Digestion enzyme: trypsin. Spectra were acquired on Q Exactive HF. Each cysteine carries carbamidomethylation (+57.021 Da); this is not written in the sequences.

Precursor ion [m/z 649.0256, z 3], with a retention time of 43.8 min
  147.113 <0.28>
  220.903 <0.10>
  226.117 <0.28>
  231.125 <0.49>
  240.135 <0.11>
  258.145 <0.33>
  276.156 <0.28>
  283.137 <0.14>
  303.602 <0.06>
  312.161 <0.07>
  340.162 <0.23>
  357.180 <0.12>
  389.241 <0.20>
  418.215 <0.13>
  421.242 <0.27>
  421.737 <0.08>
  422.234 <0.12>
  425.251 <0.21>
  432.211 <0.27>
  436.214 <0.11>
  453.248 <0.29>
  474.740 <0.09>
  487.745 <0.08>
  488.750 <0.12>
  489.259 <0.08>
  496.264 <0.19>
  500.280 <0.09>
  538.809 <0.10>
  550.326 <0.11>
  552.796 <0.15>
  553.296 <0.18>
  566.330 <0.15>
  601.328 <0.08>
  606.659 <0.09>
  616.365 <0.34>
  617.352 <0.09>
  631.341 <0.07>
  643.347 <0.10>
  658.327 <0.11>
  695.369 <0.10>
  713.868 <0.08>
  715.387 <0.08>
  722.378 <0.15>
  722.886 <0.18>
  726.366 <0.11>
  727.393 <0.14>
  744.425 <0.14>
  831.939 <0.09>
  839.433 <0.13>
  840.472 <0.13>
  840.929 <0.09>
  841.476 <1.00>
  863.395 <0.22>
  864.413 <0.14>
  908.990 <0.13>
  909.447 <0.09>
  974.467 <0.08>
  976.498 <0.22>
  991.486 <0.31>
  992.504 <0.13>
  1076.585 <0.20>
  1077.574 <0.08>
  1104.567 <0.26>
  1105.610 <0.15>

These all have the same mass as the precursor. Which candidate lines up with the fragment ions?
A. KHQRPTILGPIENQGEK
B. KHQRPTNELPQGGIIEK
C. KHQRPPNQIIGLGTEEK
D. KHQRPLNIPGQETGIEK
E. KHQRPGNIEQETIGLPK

B: KHQRPTNELPQGGIIEK. For the b and y ions, the match counts are 6 for A, 14 for B, 7 for C, 6 for D and 4 for E.

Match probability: 99%
Explained peaks: 841.476 y_8, 616.365 y_6, 258.145 y_2-H2O, 453.248 int. PQGGI, 147.113 y_1, 226.117 int. PQ, 276.156 y_2, 421.242 y_8 2+, 340.162 int. PQGG, 389.241 y_3, 496.264 b_8 2+, 553.296 b_9 2+ isotope, 722.886 b_13 2+ isotope, 722.378 b_13 2+, 566.330 int. PQGGII, 552.796 b_9 2+, 744.425 y_7, 727.393 y_7-NH3, 908.990 y_16 2+, 840.472 y_15 2+, 357.180 int. NEL, 550.326 b_4, 643.347 parent-NH3 3+, 831.939 y_15-NH3 2+, 713.868 b_13-NH3 2+, 601.328 b_10 2+, 487.745 b_8-NH3 2+, 974.467 b_8-NH3